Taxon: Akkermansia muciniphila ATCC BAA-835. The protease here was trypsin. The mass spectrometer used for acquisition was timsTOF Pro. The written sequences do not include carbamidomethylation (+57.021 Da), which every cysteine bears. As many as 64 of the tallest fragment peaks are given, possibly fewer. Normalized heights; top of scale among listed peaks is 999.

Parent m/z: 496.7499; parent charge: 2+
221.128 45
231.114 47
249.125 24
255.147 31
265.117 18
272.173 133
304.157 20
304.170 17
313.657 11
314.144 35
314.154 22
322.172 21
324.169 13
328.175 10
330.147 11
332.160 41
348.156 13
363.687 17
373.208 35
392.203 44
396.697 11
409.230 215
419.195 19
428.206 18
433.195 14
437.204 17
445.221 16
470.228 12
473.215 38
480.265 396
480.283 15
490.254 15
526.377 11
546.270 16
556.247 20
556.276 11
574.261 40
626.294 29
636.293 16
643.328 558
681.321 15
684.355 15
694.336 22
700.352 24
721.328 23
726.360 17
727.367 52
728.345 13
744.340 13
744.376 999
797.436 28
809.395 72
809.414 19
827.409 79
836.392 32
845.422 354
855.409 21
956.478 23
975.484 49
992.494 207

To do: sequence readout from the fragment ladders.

For the precursor at m/z 496.7499 in charge state 2+, the neutral mass is 991.485 Da.

y-ion ladder, read starting at the C-terminus, from H2O plus a proton (19.018):
y2 272.173: +253.155 = maybe P + R; order not shown
y3 409.230: +137.057 = H
y4 480.265: +71.035 = A
y5 643.328: +163.063 = Y
y6 744.376: +101.048 = T
y7 845.422: +101.046 = T
Difference between MH+ and the last y ion: 147.07 = F

b fragments, read from the N-terminus, starting with one proton (1.007):
b2 249.125: +248.118 = maybe F + T; order not shown
b? 721.328: +472.203 = a gap of unknown composition
Spacing between the final b ion and MH+ minus water: 253.15 = maybe P + R; order not shown

Partial sequence: FTTYAH<gap 253.155>.

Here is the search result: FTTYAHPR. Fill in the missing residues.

Gap 253.155 -> PR (253.154)
Peptide mass: 991.488 Da (calculated).

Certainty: 99%
Peaks accounted for:
221.13 → a2+
231.11 → b2-H2O+
249.13 → b2+
255.15 → y2-NH3+
265.12 → internal TY
272.17 → y2+
313.66 → y5-NH3++
322.17 → y5++
332.16 → b3-H2O+
363.69 → y6-H2O++
392.20 → y3-NH3+
409.23 → y3+
437.20 → internal TTYA
473.22 → internal TYAH
480.27 → y4+
626.29 → y5-NH3+
643.33 → y5+
721.33 → b6+
726.36 → y6-H2O+
744.38 → y6+
827.41 → y7-H2O+
845.42 → y7+
992.49 → precursor+